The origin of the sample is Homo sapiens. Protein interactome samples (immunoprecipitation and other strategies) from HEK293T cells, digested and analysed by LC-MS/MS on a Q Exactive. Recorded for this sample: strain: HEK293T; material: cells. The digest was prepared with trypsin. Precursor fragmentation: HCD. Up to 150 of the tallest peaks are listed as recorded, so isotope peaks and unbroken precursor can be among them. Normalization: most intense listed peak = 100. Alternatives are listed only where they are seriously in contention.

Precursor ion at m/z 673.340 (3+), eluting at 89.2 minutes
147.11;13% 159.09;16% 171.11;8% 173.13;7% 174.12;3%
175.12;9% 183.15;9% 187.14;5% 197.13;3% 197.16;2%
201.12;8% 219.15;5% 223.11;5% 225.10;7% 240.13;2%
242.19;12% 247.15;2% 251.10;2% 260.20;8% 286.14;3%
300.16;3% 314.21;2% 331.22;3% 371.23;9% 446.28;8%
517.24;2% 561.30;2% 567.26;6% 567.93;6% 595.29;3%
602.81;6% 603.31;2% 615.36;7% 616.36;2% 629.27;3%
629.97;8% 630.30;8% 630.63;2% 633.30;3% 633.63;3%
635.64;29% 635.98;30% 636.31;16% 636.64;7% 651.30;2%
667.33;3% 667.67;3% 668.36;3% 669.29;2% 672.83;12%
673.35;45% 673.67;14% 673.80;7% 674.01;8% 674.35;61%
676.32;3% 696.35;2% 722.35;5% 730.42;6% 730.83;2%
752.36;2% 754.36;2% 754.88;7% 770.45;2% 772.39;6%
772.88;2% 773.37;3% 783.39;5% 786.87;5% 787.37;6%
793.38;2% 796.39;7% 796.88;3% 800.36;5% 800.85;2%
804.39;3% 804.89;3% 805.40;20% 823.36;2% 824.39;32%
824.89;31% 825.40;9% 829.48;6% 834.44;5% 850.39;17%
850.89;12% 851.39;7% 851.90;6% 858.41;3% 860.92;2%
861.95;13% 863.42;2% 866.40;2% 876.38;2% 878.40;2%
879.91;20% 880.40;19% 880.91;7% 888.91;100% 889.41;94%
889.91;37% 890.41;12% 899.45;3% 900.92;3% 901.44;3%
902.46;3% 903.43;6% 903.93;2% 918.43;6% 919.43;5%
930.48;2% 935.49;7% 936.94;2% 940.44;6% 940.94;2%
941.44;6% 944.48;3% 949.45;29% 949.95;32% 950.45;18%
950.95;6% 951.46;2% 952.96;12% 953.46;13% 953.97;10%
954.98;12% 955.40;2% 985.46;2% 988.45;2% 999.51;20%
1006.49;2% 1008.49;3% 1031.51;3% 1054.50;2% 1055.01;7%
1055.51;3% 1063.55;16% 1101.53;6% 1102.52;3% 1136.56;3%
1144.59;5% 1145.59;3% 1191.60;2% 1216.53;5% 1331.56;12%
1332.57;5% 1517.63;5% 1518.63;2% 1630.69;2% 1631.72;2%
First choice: IKEGSSRPVWSDDDWLK
Confidence: very high, 99%
Modifications: none
Calculated mass: 2016.9905 Da
Cleavages seen: 9 of 16
Protein: Peptidyl-prolyl cis-trans isomerase E (PPIE, Q9UNP9)
Residues: 87-103
Species: Homo sapiens
Neutral mass: 2016.998 Da
Residues whose order the peaks leave open: G4-S5, S6-D12
Fragment ions:
147.11,y1
260.20,y2
446.28,y3
561.30,y4
676.32,y5
752.36,y12++
824.39,y14++
888.91,y15++
952.96,y16++
635.64,y16+++
242.19,b2
371.23,b3
786.87,b14++
879.91,b15++
787.37,y13-NH3++
667.33,parent-H2O+++
159.09,immonium W
635.98,y16+++ M+1
636.31,y16+++ M+2
667.67,parent-H2O+++ M+1
824.89,y14++ M+1
825.40,y14++ M+2
880.40,b15++ M+1
880.91,b15++ M+2
889.41,y15++ M+1
889.91,y15++ M+2
890.41,y15++ M+3
953.46,y16++ M+1
953.97,y16++ M+2